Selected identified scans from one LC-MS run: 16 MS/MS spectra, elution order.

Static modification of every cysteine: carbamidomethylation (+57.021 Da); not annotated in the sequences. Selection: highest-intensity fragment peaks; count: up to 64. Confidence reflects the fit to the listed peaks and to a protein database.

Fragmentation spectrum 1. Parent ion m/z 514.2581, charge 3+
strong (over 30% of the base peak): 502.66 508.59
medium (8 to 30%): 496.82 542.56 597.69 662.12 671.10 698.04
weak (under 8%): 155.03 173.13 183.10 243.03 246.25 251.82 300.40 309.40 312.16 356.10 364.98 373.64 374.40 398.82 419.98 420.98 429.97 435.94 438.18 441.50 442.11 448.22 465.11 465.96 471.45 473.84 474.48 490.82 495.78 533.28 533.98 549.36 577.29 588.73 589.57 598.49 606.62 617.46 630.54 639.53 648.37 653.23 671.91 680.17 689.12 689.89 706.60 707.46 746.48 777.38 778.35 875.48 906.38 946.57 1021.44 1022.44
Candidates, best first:
  EAEQHAEEDKKVK	almost certain
Modifications: none; Precursor error: -0.3 ppm; Cleavages seen: 10 of 12
Identified fragments:
a2 173.13
b2-H2O 183.10
y2 246.25
b3-H2O 312.16
y8^2 473.84
y4 502.66
parent-H2O^3 508.59
y9^2 542.56
b5-H2O 577.29
y10-H2O^2 or y10-NH3^2 597.69
y5 617.46
y11-H2O^2 662.12
y11^2 671.10
b12^2 698.04
y12^2 706.60
y6 746.48
y7 875.48
y8 946.57

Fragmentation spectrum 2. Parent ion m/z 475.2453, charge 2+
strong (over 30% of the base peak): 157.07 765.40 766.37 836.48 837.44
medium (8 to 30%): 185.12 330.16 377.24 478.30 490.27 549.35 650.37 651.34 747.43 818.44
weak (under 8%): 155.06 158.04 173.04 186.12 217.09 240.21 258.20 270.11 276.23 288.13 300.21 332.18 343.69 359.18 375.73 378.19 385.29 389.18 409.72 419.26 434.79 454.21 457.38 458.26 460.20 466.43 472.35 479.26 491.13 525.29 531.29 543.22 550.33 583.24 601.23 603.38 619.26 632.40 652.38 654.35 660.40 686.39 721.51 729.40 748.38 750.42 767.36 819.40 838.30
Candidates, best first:
  LADTATTEK	almost certain
Modifications: none; Precursor error: -0.4 ppm; Cleavages seen: 7 of 8
Identified fragments:
a2 157.07
b2 185.12
y2-H2O 258.20
y2 276.23
b3 300.21
y3-H2O 359.18
y3 377.24
y3 M+1 378.19
b5-H2O 454.21
y4-H2O 460.20
b5 472.35
y4 478.30
y4 M+1 479.26
y5 549.35
y5 M+1 550.33
y6-H2O 632.40
y6 650.37
y6 M+1 651.34
y7-H2O 747.43
y7 765.40
y7 M+1 766.37
y8-H2O 818.44
y8 836.48
y8 M+1 837.44

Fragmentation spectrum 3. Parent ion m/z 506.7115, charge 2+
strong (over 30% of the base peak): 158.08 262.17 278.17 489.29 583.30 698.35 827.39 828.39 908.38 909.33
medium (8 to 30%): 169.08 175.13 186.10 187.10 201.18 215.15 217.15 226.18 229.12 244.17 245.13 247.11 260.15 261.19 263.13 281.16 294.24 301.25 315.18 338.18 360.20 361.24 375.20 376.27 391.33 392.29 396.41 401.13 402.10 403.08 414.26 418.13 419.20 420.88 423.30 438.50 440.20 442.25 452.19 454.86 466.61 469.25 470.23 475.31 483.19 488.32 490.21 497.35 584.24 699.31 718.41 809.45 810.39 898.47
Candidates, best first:
  NAEDNMYR	almost certain
Modifications: none; Precursor error: +0.4 ppm; Cleavages seen: 7 of 7
Identified fragments:
a2 158.08
b2-NH3 169.08
y1 175.13
b2 186.10
b3 315.18
y2 338.18
y6^2 414.26
y3-NH3 452.19
y3 469.25
y4 583.30
y4 M+1 584.24
y5 698.35
y5 M+1 699.31
y6 827.39
y6 M+1 828.39
y7 898.47

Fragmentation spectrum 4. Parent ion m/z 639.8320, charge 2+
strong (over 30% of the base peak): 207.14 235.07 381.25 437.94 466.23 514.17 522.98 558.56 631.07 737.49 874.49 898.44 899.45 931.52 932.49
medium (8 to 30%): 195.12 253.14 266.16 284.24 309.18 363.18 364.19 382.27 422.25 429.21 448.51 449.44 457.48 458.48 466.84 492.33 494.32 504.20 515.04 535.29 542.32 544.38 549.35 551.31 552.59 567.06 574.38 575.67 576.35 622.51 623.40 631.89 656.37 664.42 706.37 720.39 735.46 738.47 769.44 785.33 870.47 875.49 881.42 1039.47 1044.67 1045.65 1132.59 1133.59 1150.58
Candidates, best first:
  YALGHNLEPHK	almost certain
Modifications: none; Precursor error: -1.7 ppm; Cleavages seen: 10 of 10
Identified fragments:
a2 207.14
b2 235.07
y2-H2O 266.16
y2 284.24
y3-H2O 363.18
y3 381.25
y3 M+1 382.27
y7^2 437.94
y8^2 466.23
y4-H2O 492.33
y9^2 522.98
b5 542.32
y10^2 558.56
y5 623.40
parent-H2O^2 631.07
b6 656.37
y6-NH3 720.39
y6 737.49
y6 M+1 738.47
b7 769.44
a8 870.47
y7 874.49
y7 M+1 875.49
b8-NH3 881.42
b8 898.44
b8 M+1 899.45
y8 931.52
y8 M+1 932.49
y9 1044.67
y9 M+1 1045.65
b10 1132.59

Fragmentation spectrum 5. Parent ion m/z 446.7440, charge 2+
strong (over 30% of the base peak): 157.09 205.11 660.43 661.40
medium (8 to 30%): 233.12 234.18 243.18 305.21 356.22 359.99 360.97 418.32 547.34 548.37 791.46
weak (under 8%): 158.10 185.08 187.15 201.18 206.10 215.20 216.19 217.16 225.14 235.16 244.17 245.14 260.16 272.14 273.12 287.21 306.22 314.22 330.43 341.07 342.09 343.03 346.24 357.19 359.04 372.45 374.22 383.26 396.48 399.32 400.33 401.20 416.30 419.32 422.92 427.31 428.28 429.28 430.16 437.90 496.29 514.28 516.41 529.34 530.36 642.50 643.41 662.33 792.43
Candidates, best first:
  TMLELASK	almost certain
Modifications: none; Precursor error: -0.1 ppm; Cleavages seen: 6 of 7
Identified fragments:
a2 205.11
b2-H2O 215.20
y2-H2O 216.19
y2-NH3 217.16
b2 233.12
y2 234.18
y3-H2O 287.21
y3 305.21
b3 346.24
y4-H2O 400.33
y4 418.32
y4 M+1 419.32
y5-H2O 529.34
y5 547.34
y5 M+1 548.37
y6-H2O 642.50
y6 660.43
y6 M+1 661.40
y7 791.46
y7 M+1 792.43

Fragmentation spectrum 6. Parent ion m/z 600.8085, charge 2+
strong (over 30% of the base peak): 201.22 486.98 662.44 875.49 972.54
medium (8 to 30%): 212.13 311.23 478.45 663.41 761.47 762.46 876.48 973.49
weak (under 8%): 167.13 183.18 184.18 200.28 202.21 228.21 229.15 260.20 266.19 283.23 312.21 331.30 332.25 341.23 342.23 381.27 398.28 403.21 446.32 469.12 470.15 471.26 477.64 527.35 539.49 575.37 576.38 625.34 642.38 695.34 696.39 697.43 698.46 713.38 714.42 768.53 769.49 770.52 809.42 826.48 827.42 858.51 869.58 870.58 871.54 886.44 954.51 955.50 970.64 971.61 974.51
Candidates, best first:
  DIPNVSEDALK	almost certain
Modifications: none; Precursor error: -0.8 ppm; Cleavages seen: 8 of 10
Identified fragments:
a2 201.22
b2-NH3 212.13
b2 229.15
y2 260.20
y3 331.30
y7^2 381.27
y4 446.32
y9^2 486.98
y5 575.37
y5 M+1 576.38
y6 662.44
y6 M+1 663.41
y7 761.47
y7 M+1 762.46
y8-NH3 858.51
b8 870.58
y8 875.49
y8 M+1 876.48
y9 972.54
y9 M+1 973.49

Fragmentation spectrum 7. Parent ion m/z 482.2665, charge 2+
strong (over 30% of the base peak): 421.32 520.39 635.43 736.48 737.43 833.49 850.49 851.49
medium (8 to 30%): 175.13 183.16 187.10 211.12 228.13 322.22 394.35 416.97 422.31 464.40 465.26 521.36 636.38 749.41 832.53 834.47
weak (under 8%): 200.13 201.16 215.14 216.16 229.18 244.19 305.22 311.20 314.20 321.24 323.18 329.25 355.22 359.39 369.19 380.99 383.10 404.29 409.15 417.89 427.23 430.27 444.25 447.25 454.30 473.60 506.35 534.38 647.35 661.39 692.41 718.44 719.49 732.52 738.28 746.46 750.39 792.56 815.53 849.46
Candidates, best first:
  LNTDVVFR	almost certain
Modifications: none; Precursor error: -0.1 ppm; Cleavages seen: 7 of 7
Identified fragments:
y1 175.13
a2 200.13
b2-NH3 211.12
b2 228.13
y2-NH3 305.22
b3-H2O 311.20
y2 322.22
b3 329.25
y3-NH3 404.29
y7-H2O^2 416.97
y3 421.32
y3 M+1 422.31
b4-NH3 427.23
b4 444.25
y4 520.39
y4 M+1 521.36
y5 635.43
y5 M+1 636.38
y6-H2O 718.44
y6 736.48
y6 M+1 737.43
y7-H2O 832.53
y7-NH3 833.49
y7-NH3 M+1 834.47
y7 850.49
y7 M+1 851.49

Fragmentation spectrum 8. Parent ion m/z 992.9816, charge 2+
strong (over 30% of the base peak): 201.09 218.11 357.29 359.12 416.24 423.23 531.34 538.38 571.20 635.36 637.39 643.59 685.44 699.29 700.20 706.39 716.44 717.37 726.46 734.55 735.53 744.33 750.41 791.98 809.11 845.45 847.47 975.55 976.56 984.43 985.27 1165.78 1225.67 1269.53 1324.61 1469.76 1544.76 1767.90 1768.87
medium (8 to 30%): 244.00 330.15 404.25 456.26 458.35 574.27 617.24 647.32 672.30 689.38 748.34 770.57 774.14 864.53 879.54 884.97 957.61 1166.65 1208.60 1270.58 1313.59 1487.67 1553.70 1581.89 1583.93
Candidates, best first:
  APSMERPAGAWDQAIADAK	highly likely
Modifications: none; Precursor error: +0.7 ppm; Cleavages seen: 6 of 18
Identified fragments:
y2 218.11
y4 404.25
b12^2 635.36
b6 672.30
b13^2 or y7-NH3 699.29
y7 716.44
b9-H2O 879.54
y18^2 957.61
b12 1269.53
b12 M+1 1270.58
y13 1313.59
y14 1469.76
a15 1553.70
b15 1581.89
b17 1767.90
b17 M+1 1768.87

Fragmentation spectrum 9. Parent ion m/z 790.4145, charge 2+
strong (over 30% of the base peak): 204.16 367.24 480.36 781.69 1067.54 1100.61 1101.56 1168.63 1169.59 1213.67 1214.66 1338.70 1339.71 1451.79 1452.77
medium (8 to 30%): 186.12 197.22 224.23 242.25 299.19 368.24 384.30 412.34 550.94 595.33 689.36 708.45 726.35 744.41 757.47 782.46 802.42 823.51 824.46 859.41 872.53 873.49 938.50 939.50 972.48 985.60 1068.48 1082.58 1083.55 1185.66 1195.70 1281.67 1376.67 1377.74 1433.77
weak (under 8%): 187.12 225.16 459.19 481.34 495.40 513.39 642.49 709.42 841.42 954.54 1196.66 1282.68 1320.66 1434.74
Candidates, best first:
  KLGLTEDDLDLYGK	almost certain
Modifications: none; Precursor error: +0.2 ppm; Cleavages seen: 13 of 13
Identified fragments:
y2-H2O 186.12
y2 204.16
b2-H2O 224.23
b2 242.25
b3 299.19
y3 367.24
y3 M+1 368.24
a4 384.30
b4 412.34
y4 480.36
y4 M+1 481.34
b5-H2O 495.40
b5 513.39
b10^2 550.94
y5 595.33
b6 642.49
y6 708.45
y6 M+1 709.42
y13^2 726.35
b7 757.47
parent-H2O^2 781.69
y7 823.51
y7 M+1 824.46
b8 872.53
b8 M+1 873.49
y8 938.50
y8 M+1 939.50
b9 985.60
y9 1067.54
y9 M+1 1068.48
b10-H2O 1082.58
b10 1100.61
b10 M+1 1101.56
y10 1168.63
y10 M+1 1169.59
a11 1185.66
b11-H2O 1195.70
b11 1213.67
b11 M+1 1214.66
y11 1281.67
y11 M+1 1282.68
y12-H2O 1320.66
y12 1338.70
y12 M+1 1339.71
b12 1376.67
b12 M+1 1377.74
b13 1433.77
y13 1451.79
y13 M+1 1452.77

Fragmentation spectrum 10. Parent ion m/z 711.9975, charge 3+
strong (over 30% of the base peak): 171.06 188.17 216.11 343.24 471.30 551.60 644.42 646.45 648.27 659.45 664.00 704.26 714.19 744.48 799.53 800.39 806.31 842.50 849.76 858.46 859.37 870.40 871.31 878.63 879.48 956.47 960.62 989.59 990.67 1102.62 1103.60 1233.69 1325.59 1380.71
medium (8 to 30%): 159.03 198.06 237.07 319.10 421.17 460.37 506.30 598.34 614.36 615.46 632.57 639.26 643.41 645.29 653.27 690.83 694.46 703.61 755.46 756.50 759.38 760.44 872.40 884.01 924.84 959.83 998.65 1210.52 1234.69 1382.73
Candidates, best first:
  NTYGTGCFMLMNTGDKPVK	almost certain
Modifications: only the fixed ones; Precursor error: +0.6 ppm; Cleavages seen: 13 of 18
Identified fragments:
a2 188.17
b2-H2O 198.06
b2 216.11
y3 343.24
y4 471.30
y10^2 551.60
b11^2 639.26
y6 643.41
y12^2 690.83
y7 744.48
y14^2 799.53
y15^2 849.76
y8 858.46
y16^2 878.63
y17^2 959.83
y9 989.59
y9 M+1 990.67
y10 1102.62
y10 M+1 1103.60
y11 1233.69
y11 M+1 1234.69
y12 1380.71

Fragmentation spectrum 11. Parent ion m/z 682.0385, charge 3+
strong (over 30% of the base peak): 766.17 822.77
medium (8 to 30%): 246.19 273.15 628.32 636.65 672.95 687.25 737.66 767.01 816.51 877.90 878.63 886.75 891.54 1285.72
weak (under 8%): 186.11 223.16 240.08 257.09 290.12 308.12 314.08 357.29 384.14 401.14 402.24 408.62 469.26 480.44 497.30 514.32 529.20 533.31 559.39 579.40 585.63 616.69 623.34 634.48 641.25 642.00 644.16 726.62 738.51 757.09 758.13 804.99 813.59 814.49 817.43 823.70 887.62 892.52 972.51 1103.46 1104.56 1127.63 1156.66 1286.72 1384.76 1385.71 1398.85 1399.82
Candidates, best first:
  SGQQLGTTGSGLRLEALEVK	highly likely
Modifications: none; Precursor error: -1.2 ppm; Cleavages seen: 9 of 19
Identified fragments:
y2 246.19
b3 273.15
y3-H2O 357.29
b4-NH3 384.14
b4 401.14
b5-NH3 497.30
b5 514.32
y5 559.39
y12^2 636.65
y13^2 687.25
y14^2 737.66
y15^2 766.17
y16^2 822.77
y17-H2O^2 or y17-NH3^2 877.90
y17^2 886.75
y10 1127.63

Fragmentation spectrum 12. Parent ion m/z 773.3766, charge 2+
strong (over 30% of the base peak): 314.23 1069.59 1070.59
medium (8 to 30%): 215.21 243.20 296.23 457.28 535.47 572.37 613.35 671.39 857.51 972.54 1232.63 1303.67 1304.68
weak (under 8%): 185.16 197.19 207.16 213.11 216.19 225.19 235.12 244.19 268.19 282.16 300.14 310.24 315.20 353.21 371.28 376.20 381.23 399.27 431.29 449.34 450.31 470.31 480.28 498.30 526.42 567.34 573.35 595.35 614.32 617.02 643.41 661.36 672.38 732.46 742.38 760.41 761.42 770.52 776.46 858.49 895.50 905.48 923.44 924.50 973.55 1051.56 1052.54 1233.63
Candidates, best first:
  ELAYPDSVVDFYK	almost certain
Modifications: none; Precursor error: -0.8 ppm; Cleavages seen: 10 of 12
Identified fragments:
a2 215.21
b2-H2O 225.19
b2 243.20
b3-H2O 296.23
y2 310.24
b3 314.23
a4 449.34
y3 457.28
y9^2 535.47
y4 572.37
y4 M+1 573.35
y10^2 617.02
a6 661.36
y5 671.39
y6 770.52
b7 776.46
y7 857.51
y8 972.54
y8 M+1 973.55
y9-H2O 1051.56
y9 1069.59
y9 M+1 1070.59
y10 1232.63
y10 M+1 1233.63
y11 1303.67
y11 M+1 1304.68

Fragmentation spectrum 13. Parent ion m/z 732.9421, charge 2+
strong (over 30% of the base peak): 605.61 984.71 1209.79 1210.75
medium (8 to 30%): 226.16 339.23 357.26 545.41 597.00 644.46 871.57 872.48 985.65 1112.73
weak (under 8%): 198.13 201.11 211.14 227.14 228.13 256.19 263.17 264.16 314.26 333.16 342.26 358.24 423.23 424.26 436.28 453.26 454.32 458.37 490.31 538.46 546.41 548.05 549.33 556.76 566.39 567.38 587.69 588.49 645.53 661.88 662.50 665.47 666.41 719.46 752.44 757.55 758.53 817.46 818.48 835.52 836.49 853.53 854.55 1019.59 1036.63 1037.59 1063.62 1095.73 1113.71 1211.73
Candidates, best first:
  AAIPQLNIVSTPLK	almost certain
Modifications: none; Precursor error: -1.0 ppm; Cleavages seen: 9 of 13
Identified fragments:
b3 256.19
y3-H2O 339.23
y3 357.26
y3 M+1 358.24
a5 453.26
y4 458.37
y5 545.41
y5 M+1 546.41
a6 566.39
y11^2 605.61
y6 644.46
y6 M+1 645.53
y7 757.55
y7 M+1 758.53
y8-H2O 853.53
y8 871.57
y8 M+1 872.48
y9 984.71
y9 M+1 985.65
y10-NH3 1095.73
y10 1112.73
y10 M+1 1113.71
y11 1209.79
y11 M+1 1210.75

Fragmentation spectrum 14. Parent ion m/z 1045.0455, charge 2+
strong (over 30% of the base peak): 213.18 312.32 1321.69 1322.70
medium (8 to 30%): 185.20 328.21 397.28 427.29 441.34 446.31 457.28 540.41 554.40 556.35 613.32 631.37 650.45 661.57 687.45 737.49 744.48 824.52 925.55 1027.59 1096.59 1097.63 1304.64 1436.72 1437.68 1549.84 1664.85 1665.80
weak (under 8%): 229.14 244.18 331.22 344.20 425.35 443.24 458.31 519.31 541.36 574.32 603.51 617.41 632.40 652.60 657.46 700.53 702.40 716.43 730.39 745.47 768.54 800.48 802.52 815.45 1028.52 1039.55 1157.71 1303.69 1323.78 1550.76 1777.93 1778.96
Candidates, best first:
  VLVIDIDPQGNTSSGFGIEK	almost certain
Modifications: none; Precursor error: +1.2 ppm; Cleavages seen: 13 of 19
Identified fragments:
a2 185.20
b2 213.18
b3 312.32
a4 397.28
b4 425.35
y4 446.31
b5 540.41
b5 M+1 541.36
y6 650.45
y13^2 661.57
y7 737.49
b7 768.54
y8 824.52
y9 925.55
y10 1039.55
y11 1096.59
y11 M+1 1097.63
y13-H2O 1303.69
y13-NH3 1304.64
y13 1321.69
y13 M+1 1322.70
y14 1436.72
y14 M+1 1437.68
y15 1549.84
y15 M+1 1550.76
y16 1664.85
y16 M+1 1665.80
y17 1777.93
y17 M+1 1778.96

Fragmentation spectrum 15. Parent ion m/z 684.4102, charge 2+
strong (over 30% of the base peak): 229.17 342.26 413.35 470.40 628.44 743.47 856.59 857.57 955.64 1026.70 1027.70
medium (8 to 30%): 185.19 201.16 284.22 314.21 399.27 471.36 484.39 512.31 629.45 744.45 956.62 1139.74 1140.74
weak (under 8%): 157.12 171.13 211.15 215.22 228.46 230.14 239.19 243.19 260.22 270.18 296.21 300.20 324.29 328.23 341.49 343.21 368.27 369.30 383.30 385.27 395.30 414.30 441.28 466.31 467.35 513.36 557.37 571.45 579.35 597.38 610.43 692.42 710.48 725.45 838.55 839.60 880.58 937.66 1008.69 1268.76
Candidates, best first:
  VEIAVIDGTPLLK	almost certain
Modifications: none; Precursor error: -1.0 ppm; Cleavages seen: 10 of 12
Identified fragments:
a2 201.16
b2-H2O 211.15
b2 229.17
y2-NH3 243.19
y2 260.22
a3 314.21
b3-H2O 324.29
b3 342.26
a4 385.27
b4-H2O 395.30
b4 413.35
b4 M+1 414.30
y4 470.40
y4 M+1 471.36
a5 484.39
b5 512.31
b5 M+1 513.36
y5 571.45
y6-H2O 610.43
y6 628.44
y6 M+1 629.45
y7-H2O 725.45
y7 743.47
y7 M+1 744.45
y8-H2O 838.55
y8 856.59
y8 M+1 857.57
b9-H2O 880.58
y9-H2O 937.66
y9 955.64
y9 M+1 956.62
y10-H2O 1008.69
y10 1026.70
y10 M+1 1027.70
y11 1139.74
y11 M+1 1140.74
y12 1268.76

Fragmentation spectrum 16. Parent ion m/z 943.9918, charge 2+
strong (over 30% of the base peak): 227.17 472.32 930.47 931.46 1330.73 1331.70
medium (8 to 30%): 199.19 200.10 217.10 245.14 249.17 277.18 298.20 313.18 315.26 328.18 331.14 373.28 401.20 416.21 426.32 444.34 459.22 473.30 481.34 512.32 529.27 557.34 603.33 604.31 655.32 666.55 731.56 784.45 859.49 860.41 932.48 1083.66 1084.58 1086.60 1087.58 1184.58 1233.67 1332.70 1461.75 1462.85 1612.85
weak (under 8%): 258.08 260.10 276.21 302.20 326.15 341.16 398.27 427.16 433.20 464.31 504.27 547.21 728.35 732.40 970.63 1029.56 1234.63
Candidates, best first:
  LIAQMPFGVPTEMPVEK	almost certain
Modifications: none; Precursor error: +0.5 ppm; Cleavages seen: 12 of 16
Identified fragments:
a2 199.19
b2 227.17
y2-H2O 258.08
y2 276.21
b3 298.20
a4 398.27
b4 426.32
b4 M+1 427.16
y4 472.32
y4 M+1 473.30
a5 529.27
b5 557.34
y5 603.33
y5 M+1 604.31
y13^2 731.56
y6 732.40
b7-NH3 784.45
y8 930.47
y8 M+1 931.46
y9 1029.56
y10 1086.60
y10 M+1 1087.58
y11 1233.67
y11 M+1 1234.63
y12 1330.73
y12 M+1 1331.70
y13 1461.75

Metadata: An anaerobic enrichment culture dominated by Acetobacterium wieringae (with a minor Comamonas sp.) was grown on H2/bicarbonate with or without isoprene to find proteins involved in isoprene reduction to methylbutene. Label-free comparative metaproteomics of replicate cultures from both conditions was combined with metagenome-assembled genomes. Conditions of this sample: organism: enrichment culture (Acetobacterium wieringae and Comamonas sp.); material: cells; medium: H2/bicarbonate minimal medium; treatment: isoprene; time: 10 days. Peptides were produced with trypsin as the protease. The spectra come from Orbitrap Fusion Lumos, and fragmentation was by HCD. Fragments were measured at unit resolution, so match them within 0.5 m/z.